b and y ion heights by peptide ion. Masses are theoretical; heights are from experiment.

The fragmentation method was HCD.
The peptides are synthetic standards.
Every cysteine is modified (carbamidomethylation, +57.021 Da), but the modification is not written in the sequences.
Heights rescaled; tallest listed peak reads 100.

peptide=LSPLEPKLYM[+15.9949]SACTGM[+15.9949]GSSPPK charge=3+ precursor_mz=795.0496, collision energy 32
pic 147.113 intensité 9 y1
pic 201.123 intensité 32 b2
pic 244.166 intensité 23 y2
pic 298.176 intensité 8 b3
pic 341.218 intensité 100 y3
pic 428.250 intensité 16 y4
pic 572.304 intensité 20 y6
pic 776.361 intensité 24 y8
pic 877.408 intensité 38 y9
pic 922.423 intensité 49 y17²⁺
pic 978.449 intensité 17 b18²⁺
pic 986.944 intensité 13 y18²⁺
pic 1037.439 intensité 40 y10
pic 1043.486 intensité 10 y19²⁺
pic 1092.013 intensité 17 y20²⁺
pic 1108.476 intensité 12 y11
pic 1195.508 intensité 13 y12

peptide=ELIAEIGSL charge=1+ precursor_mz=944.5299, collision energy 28
pic 132.102 intensité 1 y1
pic 219.134 intensité 5 y2
pic 243.134 intensité 36 b2
pic 276.155 intensité 7 y3
pic 356.218 intensité 35 b3
pic 389.239 intensité 14 y4
pic 427.255 intensité 41 b4
pic 518.282 intensité 6 y5
pic 556.298 intensité 100 b5
pic 589.319 intensité 8 y6
pic 669.382 intensité 16 b6
pic 702.403 intensité 2 y7
pic 726.403 intensité 6 b7
pic 813.435 intensité 4 b8

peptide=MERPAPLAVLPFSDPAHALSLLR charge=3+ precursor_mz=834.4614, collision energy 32
pic 175.119 intensité 9 y1
pic 398.213 intensité 14 b7²⁺
pic 405.253 intensité 32 y7²⁺
pic 417.191 intensité 10 b3
pic 433.731 intensité 49 b8²⁺
pic 483.265 intensité 35 b9²⁺
pic 488.319 intensité 10 y4
pic 489.298 intensité 55 y9²⁺
pic 539.807 intensité 9 b10²⁺
pic 546.812 intensité 7 y10²⁺
pic 585.281 intensité 5 b5
pic 590.328 intensité 14 y11²⁺
pic 601.403 intensité 15 y5
pic 672.440 intensité 30 y6
pic 712.388 intensité 100 y13²⁺
pic 768.930 intensité 14 y14²⁺
pic 795.418 intensité 10 b7
pic 809.499 intensité 17 y7
pic 866.455 intensité 76 b8
pic 880.536 intensité 11 y8
pic 950.991 intensité 5 b18²⁺
pic 965.524 intensité 97 b9
pic 977.589 intensité 87 y9
pic 1078.608 intensité 85 b10
pic 1092.616 intensité 17 y10
pic 1179.648 intensité 28 y11
pic 1326.716 intensité 14 y12
pic 1423.769 intensité 90 y13
pic 1524.788 intensité 24 b14
pic 1536.853 intensité 7 y14

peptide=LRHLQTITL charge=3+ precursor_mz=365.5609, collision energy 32
pic 132.102 intensité 100 y1
pic 204.129 intensité 4 b3²⁺
pic 233.150 intensité 9 y2
pic 270.192 intensité 32 b2
pic 324.701 intensité 44 b5²⁺
pic 375.224 intensité 21 b6²⁺
pic 407.251 intensité 26 b3
pic 520.335 intensité 34 b4
pic 648.394 intensité 21 b5
pic 749.442 intensité 19 b6